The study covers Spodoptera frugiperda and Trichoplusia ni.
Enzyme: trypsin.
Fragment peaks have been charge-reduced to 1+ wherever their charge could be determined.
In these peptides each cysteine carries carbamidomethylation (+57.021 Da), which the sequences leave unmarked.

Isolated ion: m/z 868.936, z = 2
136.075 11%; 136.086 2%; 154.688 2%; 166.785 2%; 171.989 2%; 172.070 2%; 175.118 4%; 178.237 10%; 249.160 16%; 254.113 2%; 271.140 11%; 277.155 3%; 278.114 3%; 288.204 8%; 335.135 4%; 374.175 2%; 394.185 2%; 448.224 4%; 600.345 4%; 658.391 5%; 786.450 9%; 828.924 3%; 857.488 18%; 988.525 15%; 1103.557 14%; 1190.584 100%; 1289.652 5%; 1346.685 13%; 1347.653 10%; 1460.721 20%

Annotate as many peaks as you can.
175.12 [y1+ +R] | 288.20 [y2+ +L] | 658.39 [y5+ +LQE] | 786.45 [y6+ +Q] | 857.49 [y7+ +A] | 988.53 [y8+ +M] | 1103.56 [y9+ +D] | 1190.58 [y10+ +S] | 1289.65 [y11+ +V] | 1346.69 [y12+ +G] | 1460.72 [y13+ +N] | 277.16 [b2+ +IY] | 448.22 [b4+ +NG] | 374.18 [b3-NH3+] | 249.16 [a2+] | 172.07 [internal NG] | 271.14 [internal NGV] | 278.11 [internal YN] | 335.14 [internal YNG] | 136.08 [imm. Y]

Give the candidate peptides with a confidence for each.
IYNGVSDMAQLQELR - 0.99

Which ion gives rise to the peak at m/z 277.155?
Ion: b2+. m/z: 277.155. Corresponds to the first 2 residues (IY), charge 1+.

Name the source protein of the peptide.
Uncharacterized protein LOC113492785 (LOC113492785, A0A7E5VDB7, Trichoplusia ni), residues 555 to 569.

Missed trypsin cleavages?
Zero missed sites.